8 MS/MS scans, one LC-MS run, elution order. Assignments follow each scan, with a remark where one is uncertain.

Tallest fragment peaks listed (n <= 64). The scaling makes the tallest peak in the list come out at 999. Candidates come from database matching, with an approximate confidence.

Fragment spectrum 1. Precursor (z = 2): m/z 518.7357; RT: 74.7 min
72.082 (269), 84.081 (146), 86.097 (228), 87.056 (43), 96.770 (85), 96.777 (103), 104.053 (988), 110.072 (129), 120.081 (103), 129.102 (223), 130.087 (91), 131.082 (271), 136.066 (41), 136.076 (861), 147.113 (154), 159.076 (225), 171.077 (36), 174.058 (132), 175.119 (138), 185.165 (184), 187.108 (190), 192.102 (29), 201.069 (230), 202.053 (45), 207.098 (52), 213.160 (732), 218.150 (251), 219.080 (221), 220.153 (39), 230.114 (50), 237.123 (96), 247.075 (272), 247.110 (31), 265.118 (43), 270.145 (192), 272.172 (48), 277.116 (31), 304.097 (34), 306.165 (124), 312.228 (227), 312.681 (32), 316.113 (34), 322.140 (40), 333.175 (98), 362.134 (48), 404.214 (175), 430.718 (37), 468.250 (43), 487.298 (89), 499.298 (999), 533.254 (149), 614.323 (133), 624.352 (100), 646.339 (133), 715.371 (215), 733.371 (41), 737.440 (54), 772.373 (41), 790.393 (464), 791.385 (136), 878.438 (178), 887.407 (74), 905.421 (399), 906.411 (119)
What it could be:
1. MDGSLEADAK, probability 0.99
Chemical formula: C41H69N11O18S | Order taken from the database: none
Peak annotations: immonium K-NH3 84.081 | immonium L/I 86.097 | immonium M 104.053 | y1-H2O 129.102 | y1-NH3 130.087 | y1 147.113 | y2 218.150 | a2 219.080 | b2 247.075 | b3 304.097 | EAD internal 316.113 | y3 333.175 | y4 404.214 | y5 533.254 | y6 646.339 | y7-H2O 715.371 | y7 733.371 | y8-H2O 772.373 | y8 790.393 | y9-H2O 887.407 | y9 905.421

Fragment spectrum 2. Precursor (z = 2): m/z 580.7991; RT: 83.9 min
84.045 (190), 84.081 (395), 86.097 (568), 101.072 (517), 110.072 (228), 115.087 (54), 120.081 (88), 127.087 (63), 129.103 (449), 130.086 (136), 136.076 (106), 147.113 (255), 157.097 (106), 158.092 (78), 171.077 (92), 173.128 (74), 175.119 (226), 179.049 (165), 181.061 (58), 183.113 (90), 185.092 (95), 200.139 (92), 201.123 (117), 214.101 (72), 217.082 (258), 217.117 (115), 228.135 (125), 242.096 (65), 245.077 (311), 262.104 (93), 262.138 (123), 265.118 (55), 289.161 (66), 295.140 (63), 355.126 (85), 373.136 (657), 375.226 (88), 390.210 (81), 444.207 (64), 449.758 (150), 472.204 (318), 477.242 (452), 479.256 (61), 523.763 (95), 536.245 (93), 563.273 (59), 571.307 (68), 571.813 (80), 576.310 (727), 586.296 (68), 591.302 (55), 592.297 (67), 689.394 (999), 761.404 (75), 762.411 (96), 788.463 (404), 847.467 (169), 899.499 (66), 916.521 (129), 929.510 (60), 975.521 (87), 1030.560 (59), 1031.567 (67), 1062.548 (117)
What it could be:
1. DEQVIVSTNR, probability 0.99
Chemical formula: C47H81N15O19 | Order taken from the database: D1-E2
Peak annotations: immonium E-H2O 84.045 | immonium L/I 86.097 | immonium Q 101.072 | y1-NH3 158.092 | y1 175.119 | QV-CO internal 200.139 | a2 217.082 | QV internal 228.135 | b2 245.077 | y2 289.161 | b3-H2O 355.126 | b3 373.136 | y3 390.210 | a4 444.207 | y8-H2O++ 449.758 | b4 472.204 | y4 477.242 | y5 576.310 | y6 689.394 | y7 788.463 | y8-NH3 899.499 | y8 916.521

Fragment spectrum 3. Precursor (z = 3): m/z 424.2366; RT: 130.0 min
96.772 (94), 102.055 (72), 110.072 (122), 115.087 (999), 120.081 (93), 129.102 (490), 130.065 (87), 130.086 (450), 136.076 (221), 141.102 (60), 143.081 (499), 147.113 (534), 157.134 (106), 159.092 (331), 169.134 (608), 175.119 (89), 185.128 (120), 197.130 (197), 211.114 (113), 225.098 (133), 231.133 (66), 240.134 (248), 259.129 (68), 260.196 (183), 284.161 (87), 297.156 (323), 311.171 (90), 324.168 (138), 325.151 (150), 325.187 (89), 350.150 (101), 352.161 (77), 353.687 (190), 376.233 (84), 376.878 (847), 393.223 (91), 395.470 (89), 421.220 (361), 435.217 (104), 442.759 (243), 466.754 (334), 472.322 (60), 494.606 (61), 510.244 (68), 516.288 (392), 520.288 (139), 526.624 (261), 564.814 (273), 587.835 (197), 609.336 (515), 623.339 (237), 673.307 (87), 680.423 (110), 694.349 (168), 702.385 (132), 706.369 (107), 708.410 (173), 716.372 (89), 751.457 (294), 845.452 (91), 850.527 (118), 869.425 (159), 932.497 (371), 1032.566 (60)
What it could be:
1. AAPVSHVWYLK, probability 0.99
Chemical formula: C62H91N15O14 | Order taken from the database: S5-H6, W8-Y9
Peak annotations: immonium H 110.072 | a2 115.087 | y1-H2O 129.102 | y1-NH3 130.086 | immonium Y 136.076 | b2 143.081 | y1 147.113 | immonium W 159.092 | PV-CO internal 169.134 | PV internal 197.130 | SH internal 225.098 | b3 240.134 | y2 260.196 | PVS internal 284.161 | VSH internal 324.168 | WY internal 350.150 | y9+++ 376.878 | PVSH internal 421.220 | y7++ 466.754 | SHVW internal 510.244 | y8++ 516.288 | PVSHV internal 520.288 | y9++ 564.814 | y4 609.336 | PVSHVW internal 706.369 | y5 708.410 | y7 932.497

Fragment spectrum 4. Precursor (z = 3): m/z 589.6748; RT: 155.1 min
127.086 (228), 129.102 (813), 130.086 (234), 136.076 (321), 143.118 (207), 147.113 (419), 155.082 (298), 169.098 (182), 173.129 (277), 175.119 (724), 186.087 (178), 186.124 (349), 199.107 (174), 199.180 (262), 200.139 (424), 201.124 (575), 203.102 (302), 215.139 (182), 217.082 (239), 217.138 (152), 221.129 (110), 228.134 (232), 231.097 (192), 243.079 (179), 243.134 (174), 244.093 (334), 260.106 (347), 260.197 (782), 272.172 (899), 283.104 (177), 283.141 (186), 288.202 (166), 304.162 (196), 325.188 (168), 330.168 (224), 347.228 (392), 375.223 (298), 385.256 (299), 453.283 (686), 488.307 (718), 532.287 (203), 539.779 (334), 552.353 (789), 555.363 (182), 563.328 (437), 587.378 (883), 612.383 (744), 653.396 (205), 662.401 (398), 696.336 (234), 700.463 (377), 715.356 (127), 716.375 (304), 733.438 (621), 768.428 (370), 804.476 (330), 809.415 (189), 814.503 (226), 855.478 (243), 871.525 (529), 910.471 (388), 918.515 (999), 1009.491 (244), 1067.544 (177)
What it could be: none found

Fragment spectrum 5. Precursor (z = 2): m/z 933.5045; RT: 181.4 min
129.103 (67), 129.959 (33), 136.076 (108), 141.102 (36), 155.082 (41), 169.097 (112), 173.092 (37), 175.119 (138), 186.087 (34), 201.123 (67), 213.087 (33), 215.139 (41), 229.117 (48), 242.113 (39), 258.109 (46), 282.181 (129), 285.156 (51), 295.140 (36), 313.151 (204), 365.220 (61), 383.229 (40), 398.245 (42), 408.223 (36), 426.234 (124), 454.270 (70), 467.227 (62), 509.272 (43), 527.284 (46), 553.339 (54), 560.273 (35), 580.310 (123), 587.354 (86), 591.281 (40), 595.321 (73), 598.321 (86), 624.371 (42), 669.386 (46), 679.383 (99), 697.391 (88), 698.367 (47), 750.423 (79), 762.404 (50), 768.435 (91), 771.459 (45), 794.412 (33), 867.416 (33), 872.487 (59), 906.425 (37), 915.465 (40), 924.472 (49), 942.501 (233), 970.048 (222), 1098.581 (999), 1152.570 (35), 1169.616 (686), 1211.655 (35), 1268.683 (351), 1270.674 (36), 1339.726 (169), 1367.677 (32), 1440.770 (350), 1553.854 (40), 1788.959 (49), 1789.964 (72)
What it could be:
1. GSPAITAVAPVEVAAEDIR, probability 0.90
Chemical formula: C81H136N22O28 | Order taken from the database: G1-P3, P10-I18
Peak annotations: PA-CO internal 141.102 | TA-H2O internal 155.082 | PA internal 169.097 | TA internal 173.092 | y1 175.119 | VE-CO internal 201.123 | IT internal 215.139 | VE internal 229.117 | b3 242.113 | PAI internal 282.181 | a4 285.156 | b4-H2O 295.140 | b4 313.151 | PAIT internal 383.229 | b5-H2O 408.223 | b5 426.234 | b6-H2O 509.272 | b6 527.284 | PAITAV internal 553.339 | b7-H2O 580.310 | b7 598.321 | b8-H2O 679.383 | b8 697.391 | b9-H2O 750.423 | y10 1098.581 | y11 1169.616 | y12 1268.683 | y13 1339.726 | y14 1440.770 | y15 1553.854

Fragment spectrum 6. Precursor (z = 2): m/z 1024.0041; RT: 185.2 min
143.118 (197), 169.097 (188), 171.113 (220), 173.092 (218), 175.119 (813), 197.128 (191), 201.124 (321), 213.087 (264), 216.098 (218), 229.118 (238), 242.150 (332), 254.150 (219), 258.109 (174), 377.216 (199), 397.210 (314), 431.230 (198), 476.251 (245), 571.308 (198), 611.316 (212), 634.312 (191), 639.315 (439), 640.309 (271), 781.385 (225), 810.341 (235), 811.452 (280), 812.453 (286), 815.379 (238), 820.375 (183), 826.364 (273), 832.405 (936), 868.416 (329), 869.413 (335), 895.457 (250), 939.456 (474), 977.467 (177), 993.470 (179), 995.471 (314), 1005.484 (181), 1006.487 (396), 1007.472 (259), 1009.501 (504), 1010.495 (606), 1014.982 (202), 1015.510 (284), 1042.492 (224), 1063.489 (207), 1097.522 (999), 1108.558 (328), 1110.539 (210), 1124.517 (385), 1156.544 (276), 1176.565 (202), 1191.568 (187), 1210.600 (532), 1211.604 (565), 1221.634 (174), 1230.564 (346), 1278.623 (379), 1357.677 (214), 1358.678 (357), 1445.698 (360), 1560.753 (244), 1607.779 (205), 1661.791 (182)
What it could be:
1. ASLNTNSFISAASFQETTR isolated at M+2, probability 0.50
2. ASLNTDSFISAASFQETTR isolated at M+1, probability 0.35
3. ASLN(+0.98)TNSFISAASFQETTR isolated at M+1, probability 0.05
Peak annotations (top candidate): y1 175.119 | b3-H2O 254.150 | y3 377.216 | y5 634.312 | y6 781.385 | y7 868.416 | y7 isotope 869.413 | y8 939.456 | y9-NH3 993.470 | y9 1010.495 | y10 1097.522 | y11 1210.600 | y11 isotope 1211.604 | y12 1357.677 | y12 isotope 1358.678

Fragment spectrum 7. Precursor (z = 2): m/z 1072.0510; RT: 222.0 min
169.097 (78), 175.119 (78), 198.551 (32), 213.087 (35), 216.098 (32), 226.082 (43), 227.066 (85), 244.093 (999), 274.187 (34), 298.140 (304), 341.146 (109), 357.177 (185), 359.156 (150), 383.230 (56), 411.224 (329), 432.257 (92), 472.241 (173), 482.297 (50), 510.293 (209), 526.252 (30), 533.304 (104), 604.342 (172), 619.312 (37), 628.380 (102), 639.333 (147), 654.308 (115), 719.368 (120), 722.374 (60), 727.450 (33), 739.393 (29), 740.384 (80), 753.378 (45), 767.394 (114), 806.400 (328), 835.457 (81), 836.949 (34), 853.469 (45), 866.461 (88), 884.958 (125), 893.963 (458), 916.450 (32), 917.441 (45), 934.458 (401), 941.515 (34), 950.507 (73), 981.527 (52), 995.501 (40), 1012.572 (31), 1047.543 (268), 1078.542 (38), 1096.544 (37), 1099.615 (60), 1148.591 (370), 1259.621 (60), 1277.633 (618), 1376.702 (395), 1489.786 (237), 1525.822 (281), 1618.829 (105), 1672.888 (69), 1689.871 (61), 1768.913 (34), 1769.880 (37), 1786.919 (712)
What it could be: not identified

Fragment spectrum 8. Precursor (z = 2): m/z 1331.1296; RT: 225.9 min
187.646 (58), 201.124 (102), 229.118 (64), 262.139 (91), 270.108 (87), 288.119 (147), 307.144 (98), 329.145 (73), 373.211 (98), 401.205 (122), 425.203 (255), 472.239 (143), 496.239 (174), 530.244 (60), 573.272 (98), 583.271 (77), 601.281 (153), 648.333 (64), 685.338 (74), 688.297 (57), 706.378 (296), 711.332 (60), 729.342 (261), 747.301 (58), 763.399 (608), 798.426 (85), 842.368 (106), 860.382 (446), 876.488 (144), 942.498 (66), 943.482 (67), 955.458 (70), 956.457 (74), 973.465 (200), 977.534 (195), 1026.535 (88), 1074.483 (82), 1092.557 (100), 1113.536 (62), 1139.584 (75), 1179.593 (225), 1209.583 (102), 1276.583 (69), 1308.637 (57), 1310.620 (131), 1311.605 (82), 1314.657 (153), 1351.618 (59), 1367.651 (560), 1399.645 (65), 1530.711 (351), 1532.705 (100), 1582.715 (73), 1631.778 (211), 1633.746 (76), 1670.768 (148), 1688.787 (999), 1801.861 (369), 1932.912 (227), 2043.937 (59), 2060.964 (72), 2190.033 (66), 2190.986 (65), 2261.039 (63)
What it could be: unidentified

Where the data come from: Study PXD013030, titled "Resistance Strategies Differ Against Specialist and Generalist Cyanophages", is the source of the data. Sample conditions: organism: Synechococcus; treatment: cyanophage infection. Proteolytic enzyme: trypsin. The peptide ions were fragmented by HCD; the mass spectrometer was Q Exactive.